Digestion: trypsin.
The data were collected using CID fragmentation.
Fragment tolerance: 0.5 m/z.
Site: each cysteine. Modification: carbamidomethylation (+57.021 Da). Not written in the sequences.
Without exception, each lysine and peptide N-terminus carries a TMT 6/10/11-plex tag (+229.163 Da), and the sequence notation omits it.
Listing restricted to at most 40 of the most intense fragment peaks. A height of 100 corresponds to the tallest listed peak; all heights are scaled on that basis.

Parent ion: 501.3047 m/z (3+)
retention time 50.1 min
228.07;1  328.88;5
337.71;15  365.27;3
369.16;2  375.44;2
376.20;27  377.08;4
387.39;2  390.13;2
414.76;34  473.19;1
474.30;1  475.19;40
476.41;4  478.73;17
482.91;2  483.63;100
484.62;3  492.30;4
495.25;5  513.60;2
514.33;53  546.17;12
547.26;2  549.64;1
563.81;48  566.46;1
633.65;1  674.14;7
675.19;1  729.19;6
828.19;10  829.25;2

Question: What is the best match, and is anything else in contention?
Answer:
  EQELVQAVK | confident

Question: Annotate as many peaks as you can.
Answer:
b7++: 514.33
b8++: 563.81
y2: 475.19
b5++: 414.76
y1: 376.20
b6++: 478.73
y4++: 337.71
y3: 546.17
b5: 828.19
y4: 674.14
b4: 729.19
precursor-H2O+++: 495.25
y1 13C: 377.08
b4++: 365.27
y3 13C: 547.26
y5++: 387.39
b5 13C: 829.25
y4 13C: 675.19

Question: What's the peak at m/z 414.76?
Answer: For m/z 414.76, the assignment is b5++: the first 5 residues (EQELV), charge 2+.

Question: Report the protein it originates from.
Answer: Caskin-1 (Caskin1, Q6P9K8), residues 4 to 12.

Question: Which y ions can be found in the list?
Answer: y1, y2, y3, y4 and y5.